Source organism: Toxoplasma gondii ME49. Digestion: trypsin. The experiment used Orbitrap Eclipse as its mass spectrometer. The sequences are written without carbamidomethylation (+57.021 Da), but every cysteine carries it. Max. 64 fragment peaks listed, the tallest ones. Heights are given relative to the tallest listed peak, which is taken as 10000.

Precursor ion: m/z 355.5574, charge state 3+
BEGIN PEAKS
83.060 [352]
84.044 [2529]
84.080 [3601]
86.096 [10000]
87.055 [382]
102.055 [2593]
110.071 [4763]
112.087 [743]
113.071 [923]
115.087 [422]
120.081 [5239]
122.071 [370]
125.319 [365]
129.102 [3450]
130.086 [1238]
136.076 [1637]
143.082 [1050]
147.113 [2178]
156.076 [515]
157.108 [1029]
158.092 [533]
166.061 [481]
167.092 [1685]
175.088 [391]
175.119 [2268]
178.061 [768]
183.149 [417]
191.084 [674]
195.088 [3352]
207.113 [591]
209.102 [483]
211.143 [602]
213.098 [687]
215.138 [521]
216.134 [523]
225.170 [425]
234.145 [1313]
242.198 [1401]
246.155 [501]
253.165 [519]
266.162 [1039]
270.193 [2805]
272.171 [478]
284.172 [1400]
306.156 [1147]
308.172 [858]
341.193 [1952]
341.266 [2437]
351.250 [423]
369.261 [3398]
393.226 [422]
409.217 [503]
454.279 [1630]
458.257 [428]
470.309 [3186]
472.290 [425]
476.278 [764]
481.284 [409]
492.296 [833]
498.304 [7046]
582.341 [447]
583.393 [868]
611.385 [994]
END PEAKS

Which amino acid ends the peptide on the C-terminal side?
The residue is lysine (K).

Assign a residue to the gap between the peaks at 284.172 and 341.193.
A residue mass of 57.021, that of glycine (G), matches the observed gap of 57.021.

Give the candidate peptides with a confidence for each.
RLVELLGHK, secure, 99%

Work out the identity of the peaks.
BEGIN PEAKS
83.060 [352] ?
84.044 [2529] imm(E-H2O)
84.080 [3601] imm(K-NH3)
86.096 [10000] imm(L/I)
87.055 [382] ?
102.055 [2593] imm(E)
110.071 [4763] imm(H)
112.087 [743] imm(R-NH3)
113.071 [923] ?
115.087 [422] ?
120.081 [5239] ?
122.071 [370] ?
125.319 [365] ?
129.102 [3450] y1-H2O
130.086 [1238] y1-NH3
136.076 [1637] ?
143.082 [1050] ?
147.113 [2178] y1
156.076 [515] ?
157.108 [1029] ?
158.092 [533] ?
166.061 [481] ?
167.092 [1685] GH-CO internal
175.088 [391] ?
175.119 [2268] ?
178.061 [768] ?
183.149 [417] ?
191.084 [674] ?
195.088 [3352] GH internal
207.113 [591] ?
209.102 [483] ?
211.143 [602] ?
213.098 [687] ?
215.138 [521] ?
216.134 [523] ?
225.170 [425] ?
234.145 [1313] ?
242.198 [1401] a2
246.155 [501] ?
253.165 [519] b2-NH3
266.162 [1039] y2-H2O
270.193 [2805] b2
272.171 [478] ?
284.172 [1400] y2
306.156 [1147] ?
308.172 [858] LGH internal
341.193 [1952] y3
341.266 [2437] a3
351.250 [423] b3-H2O
369.261 [3398] b3
393.226 [422] ?
409.217 [503] ?
454.279 [1630] y4
458.257 [428] ?
470.309 [3186] a4
472.290 [425] ?
476.278 [764] ?
481.284 [409] ?
492.296 [833] ?
498.304 [7046] b4
582.341 [447] ?
583.393 [868] a5
611.385 [994] b5
END PEAKS

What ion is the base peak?
Peak m/z 86.096 -> imm(L/I): the immonium ion of leucine or isoleucine.